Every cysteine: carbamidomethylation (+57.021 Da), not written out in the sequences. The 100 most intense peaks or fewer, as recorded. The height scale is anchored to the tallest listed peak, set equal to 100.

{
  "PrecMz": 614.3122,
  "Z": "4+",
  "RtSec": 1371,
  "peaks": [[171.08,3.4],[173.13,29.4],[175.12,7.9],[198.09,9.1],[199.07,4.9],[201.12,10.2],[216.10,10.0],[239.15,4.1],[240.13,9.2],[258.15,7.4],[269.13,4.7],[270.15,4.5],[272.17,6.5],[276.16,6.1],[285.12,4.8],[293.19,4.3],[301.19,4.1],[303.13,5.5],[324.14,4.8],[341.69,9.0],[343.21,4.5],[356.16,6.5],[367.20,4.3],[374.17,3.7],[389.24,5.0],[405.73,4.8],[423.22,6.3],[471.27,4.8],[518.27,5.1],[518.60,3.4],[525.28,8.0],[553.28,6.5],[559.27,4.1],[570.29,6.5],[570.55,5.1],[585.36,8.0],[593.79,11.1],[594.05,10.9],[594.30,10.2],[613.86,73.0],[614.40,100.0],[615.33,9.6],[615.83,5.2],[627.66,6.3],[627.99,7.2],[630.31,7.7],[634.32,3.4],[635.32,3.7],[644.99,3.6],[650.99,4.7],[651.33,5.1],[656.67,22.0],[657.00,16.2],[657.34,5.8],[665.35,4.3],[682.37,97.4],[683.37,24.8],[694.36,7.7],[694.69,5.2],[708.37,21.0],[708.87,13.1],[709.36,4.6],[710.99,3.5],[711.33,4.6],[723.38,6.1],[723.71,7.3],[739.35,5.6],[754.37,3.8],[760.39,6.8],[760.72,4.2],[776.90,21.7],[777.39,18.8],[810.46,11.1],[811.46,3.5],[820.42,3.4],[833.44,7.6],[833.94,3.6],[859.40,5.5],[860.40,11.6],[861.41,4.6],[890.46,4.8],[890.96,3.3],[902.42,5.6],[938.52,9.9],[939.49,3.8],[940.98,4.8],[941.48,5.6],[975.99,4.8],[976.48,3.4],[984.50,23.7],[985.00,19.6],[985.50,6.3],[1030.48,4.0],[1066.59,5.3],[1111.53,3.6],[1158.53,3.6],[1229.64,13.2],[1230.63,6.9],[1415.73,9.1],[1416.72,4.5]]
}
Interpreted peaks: 173.13 (int. SI-CO) | 175.12 (y1) | 198.09 (int. SQ-H2O) | 201.12 (int. SI) | 216.10 (int. SQ) | 269.13 (b3-H2O) | 272.17 (y2) | 285.12 (int. SQS-H2O) | 303.13 (int. SQS) | 324.14 (int. HW) | 341.69 (y6++) | 343.21 (y3) | 356.16 (b4-H2O) | 374.17 (b4) | 405.73 (y7++) | 471.27 (y4) | 518.27 (y12+++) | 518.60 (y12+++ 13C) | 525.28 (y9-NH3++) | 627.66 (y15+++) | 627.99 (y15+++ 13C) | 656.67 (y16+++) | 657.00 (y16+++ 13C) | 657.34 (y16+++ 13C2) | 682.37 (y6) | 683.37 (y6 13C) | 694.36 (y17+++) | 694.69 (y17+++ 13C) | 708.37 (y11++) | 708.87 (y11++ 13C) | 709.36 (y11++ 13C2) | 723.38 (y18+++) | 723.71 (y18+++ 13C) | 776.90 (y12++) | 777.39 (y12++ 13C) | 810.46 (y7) | 833.44 (y13++) | 833.94 (y13++ 13C) | 890.46 (y14++) | 890.96 (y14++ 13C) | 938.52 (y8) | 940.98 (y15++) | 941.48 (y15++ 13C) | 975.99 (y16-NH3++) | 976.48 (y16-NH3++ 13C) | 984.50 (y16++) | 985.00 (y16++ 13C) | 985.50 (y16++ 13C2) | 1066.59 (y9) | 1229.64 (y10) | 1415.73 (y11) | 1416.72 (y11 13C)
Putative IDs:
* ASQSISTNLHWYQQKPNQAPR (0.99)
Modifications: none
Molecular formula: C107H164N34O33
Theoretical neutral mass: 2453.2200 Da
Intensity explained: 57%
Bond coverage: 17 of 20
Precursor neutral mass: 2453.220 Da
Order not shown by the fragments: A1-Q3, P16-N17

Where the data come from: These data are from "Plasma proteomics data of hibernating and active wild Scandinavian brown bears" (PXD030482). The sample under study is from Ursus arctos arctos. EDTA plasma denatured with deoxycholate, reduced, alkylated, 50K MWCO filtration, permeate trypsin digested, StageTip desalted; nanoLC (C18, 60 min gradient) Q Exactive HF, data-dependent top-20 HCD, positive mode. The sample: material: blood plasma (EDTA); extract: 50K MWCO filter permeate. Enzyme: trypsin. Which instrument and fragmentation? Q Exactive HF and HCD.